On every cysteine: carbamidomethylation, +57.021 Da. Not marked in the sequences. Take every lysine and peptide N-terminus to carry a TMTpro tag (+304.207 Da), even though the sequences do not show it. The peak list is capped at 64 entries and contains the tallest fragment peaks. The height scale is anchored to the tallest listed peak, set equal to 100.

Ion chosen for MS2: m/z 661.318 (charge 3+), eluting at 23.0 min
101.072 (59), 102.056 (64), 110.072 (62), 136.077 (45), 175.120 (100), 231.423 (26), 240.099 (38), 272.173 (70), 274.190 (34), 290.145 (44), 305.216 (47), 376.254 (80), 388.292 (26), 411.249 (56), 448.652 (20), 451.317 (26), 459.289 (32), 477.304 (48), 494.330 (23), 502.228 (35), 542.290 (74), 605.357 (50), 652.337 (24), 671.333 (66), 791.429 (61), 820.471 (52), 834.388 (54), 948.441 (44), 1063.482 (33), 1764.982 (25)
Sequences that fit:
#1 ATQGEQDNYEMHVR	confident
Modified residues: only the fixed ones; Formula: C76[13C]7H129N23[15N]2O29S; Matched intensity: 65%; Backbone bonds with an ion: 10 of 13; From protein: Mediator of RNA polymerase II transcription subunit 22 (Med22, Q62276); Position in protein: 51-64; Taxon: Mus musculus; Precursor neutral mass: 1980.932 Da
Fragment matches:
101.072 59 imm Q
102.056 64 imm E
110.072 62 imm H
136.077 45 imm Y
175.120 100 y1
231.423 26 ?
240.099 38 ?
272.173 70 ?
274.190 34 y2
290.145 44 ?
305.216 47 whole tag
376.254 80 b1
388.292 26 ?
411.249 56 y3
448.652 20 ?
451.317 26 ?
459.289 32 b2-H2O
477.304 48 b2
494.330 23 ?
502.228 35 ?
542.290 74 y4
605.357 50 b3
652.337 24 ?
671.333 66 y5
791.429 61 b5
820.471 52 ?
834.388 54 ?
948.441 44 y7
1063.482 33 ?
1764.982 25 ?

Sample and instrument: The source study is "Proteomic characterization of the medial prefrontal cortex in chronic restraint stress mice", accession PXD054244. Sample species: Mus musculus. Recorded for this sample: material: medial prefrontal cortex. Digestion protease: trypsin. What were the spectra measured on? Orbitrap Fusion Lumos.